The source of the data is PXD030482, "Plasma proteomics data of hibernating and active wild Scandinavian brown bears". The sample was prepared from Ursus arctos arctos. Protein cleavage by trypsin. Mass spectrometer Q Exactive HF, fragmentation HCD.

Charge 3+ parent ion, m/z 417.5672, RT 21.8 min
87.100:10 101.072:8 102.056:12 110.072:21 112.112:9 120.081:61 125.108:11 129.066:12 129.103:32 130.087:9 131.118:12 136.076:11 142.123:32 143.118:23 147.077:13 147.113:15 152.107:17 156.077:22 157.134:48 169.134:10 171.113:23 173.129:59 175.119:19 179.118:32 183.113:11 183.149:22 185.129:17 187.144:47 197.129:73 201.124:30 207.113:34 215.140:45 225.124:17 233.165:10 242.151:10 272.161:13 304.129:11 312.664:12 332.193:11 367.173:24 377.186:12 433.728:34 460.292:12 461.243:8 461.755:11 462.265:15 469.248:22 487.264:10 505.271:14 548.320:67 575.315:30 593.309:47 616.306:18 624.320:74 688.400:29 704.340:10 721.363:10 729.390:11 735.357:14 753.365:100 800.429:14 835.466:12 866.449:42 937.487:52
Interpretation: LTVAIETRPGGH [confident, 99%]
PTMs: none
Elemental formula: C54H91N17O17
Mass error: +1.5 ppm
Share of listed intensity explained: 53%
Backbone bonds with an ion: 7 of 11
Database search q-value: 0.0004
Precursor neutral mass: 1249.680 Da
Peaks accounted for:
753.365  y7
624.320  y6
197.129  b2-H2O
173.129  int TV-CO
937.487  y9
157.134  int AI-CO
187.144  a2
215.140  b2
866.449  y8
433.728  y8++
201.124  int TV
367.173  y4
143.118  int VA-CO
171.113  int VA
156.077  y1
469.248  y9++
110.072  immonium H
185.129  int AI
735.357  y7-H2O
272.161  int TVA
102.056  immonium E
377.186  y7++
312.664  y6++
183.113  int TV-H2O
Likely also present: ELSSFIDKGQK [z=3] - y1 147.113, y3 332.193, y4 460.292, y5 575.315, y6 688.400, y7 835.466